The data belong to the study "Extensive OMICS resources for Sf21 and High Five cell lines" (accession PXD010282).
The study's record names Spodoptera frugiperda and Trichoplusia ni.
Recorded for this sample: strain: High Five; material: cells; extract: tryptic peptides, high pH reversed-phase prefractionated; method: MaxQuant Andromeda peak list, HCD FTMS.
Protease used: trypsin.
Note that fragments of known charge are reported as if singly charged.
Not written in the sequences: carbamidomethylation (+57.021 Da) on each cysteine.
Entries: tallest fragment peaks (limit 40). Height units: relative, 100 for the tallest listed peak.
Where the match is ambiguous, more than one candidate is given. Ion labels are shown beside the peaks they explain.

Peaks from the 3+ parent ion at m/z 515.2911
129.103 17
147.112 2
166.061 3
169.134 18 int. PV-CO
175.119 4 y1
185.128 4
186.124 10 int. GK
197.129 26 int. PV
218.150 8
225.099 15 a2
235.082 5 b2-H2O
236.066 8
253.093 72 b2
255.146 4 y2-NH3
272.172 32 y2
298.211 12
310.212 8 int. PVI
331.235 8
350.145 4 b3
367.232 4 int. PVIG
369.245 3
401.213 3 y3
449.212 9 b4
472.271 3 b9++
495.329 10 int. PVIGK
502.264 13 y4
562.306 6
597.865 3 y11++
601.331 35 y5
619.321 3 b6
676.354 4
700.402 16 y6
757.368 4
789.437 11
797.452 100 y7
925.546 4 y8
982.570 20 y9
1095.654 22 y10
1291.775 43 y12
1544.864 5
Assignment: DHPVIGKPVVTEPR
Conf.: 0.99
Chemical formula: C69H114N20O20
Calculated monoisotopic mass: 1542.8518 Da
Protein: Oxysterol-binding protein (LOC113508929, A0A7E5X5M7)
Residues: 747-760